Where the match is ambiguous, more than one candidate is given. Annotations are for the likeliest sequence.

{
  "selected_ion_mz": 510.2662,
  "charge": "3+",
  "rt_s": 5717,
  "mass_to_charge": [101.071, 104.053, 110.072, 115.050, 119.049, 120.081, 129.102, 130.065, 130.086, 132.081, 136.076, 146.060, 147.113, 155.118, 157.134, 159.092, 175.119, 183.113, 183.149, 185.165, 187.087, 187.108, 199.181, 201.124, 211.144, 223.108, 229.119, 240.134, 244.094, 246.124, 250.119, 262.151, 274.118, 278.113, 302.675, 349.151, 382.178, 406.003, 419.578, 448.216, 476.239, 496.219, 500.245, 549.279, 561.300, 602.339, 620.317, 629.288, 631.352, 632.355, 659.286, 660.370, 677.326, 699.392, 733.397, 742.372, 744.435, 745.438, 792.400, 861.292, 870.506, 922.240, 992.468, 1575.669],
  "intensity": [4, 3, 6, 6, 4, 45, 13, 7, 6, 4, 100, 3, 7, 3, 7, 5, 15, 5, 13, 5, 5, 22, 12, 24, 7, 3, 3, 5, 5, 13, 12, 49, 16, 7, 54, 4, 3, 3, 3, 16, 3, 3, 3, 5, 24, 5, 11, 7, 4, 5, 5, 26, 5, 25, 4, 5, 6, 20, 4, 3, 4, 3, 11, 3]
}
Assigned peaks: y1 175.119, y2 262.151, y4 448.216, y5 561.300, y6 660.370, y8 870.506, b2 278.113, b3 349.151, b4 496.219, b5 659.286, a2 250.119, internal-PI-CO 183.149, internal-PI 211.144, internal-YAF 382.178, F immonium 120.081, Y immonium 136.076
Sequence: NYAFYPIVIADSR
Conf.: 0.99
Modified residues: none
Elemental formula: C72H105N17O20
Intensity explained: 46%
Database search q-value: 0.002
Measured neutral mass: 1527.777 Da
Stretches of unproven order: N1-Y2, P6-I7, A10-D11

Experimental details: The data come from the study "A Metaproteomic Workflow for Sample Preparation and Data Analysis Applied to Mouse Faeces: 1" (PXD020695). Recorded for this sample: organism: mouse gut metagenome; material: faeces. Proteins were subjected to digestion with trypsin. Run on Q Exactive HF, fragmented with HCD.